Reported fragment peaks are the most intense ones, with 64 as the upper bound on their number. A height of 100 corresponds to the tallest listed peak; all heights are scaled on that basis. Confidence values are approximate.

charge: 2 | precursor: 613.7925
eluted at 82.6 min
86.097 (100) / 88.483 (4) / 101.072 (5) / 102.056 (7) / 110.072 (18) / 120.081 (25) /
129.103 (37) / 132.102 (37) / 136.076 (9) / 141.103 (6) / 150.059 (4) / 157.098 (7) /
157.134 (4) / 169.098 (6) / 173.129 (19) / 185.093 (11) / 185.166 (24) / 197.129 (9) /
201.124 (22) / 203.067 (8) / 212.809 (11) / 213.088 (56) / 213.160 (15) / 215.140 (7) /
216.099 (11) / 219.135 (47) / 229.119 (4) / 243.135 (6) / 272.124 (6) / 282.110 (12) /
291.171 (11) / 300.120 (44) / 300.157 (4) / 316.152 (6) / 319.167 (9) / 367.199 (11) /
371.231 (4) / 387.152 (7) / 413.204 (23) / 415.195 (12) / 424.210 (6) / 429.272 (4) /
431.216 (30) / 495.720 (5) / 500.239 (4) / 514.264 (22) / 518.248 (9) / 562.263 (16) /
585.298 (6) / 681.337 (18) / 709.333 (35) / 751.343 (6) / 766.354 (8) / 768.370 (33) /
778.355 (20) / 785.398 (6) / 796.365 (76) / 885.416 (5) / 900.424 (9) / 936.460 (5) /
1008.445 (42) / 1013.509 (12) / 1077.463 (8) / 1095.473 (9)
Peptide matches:
  REEFFSPDSL (secure, 99%)
Modifications: none
Share of listed intensity explained: 69%
Bond coverage: 6 of 9
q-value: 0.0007
Protein match: Zinc finger and BTB domain-containing protein 5 (ZBTB5, O15062)
Residues: 229-238
Species: Homo sapiens
Observed mass: 1225.570 Da
Stretches of unproven order: R1-E3, P7-D8
Marked peaks: 86.097 imm(L/I); 102.056 imm(E); 120.081 imm(F); 132.102 y1; 157.098 internal SP-28; 185.093 internal SP; 201.124 y2-18; 203.067 internal DS; 213.088 internal PD; 219.135 y2; 282.110 internal SPD-18; 300.120 internal SPD; 316.152 y3-18; 387.152 internal SPDS; 413.204 y4-18; 415.195 b3; 431.216 y4; 495.720 b8-18^2+; 500.239 y5-18; 518.248 y5; 562.263 b4; 681.337 a5; 709.333 b5; 768.370 a6; 778.355 b6-18; 796.365 b6; 1008.445 b8; 1077.463 b9-18; 1095.473 b9

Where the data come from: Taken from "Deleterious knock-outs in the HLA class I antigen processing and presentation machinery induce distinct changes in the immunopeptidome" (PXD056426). Species sampled: Homo sapiens. No enzymatic digestion preceded the measurement of these peptides. Measured on Q Exactive HF (HCD).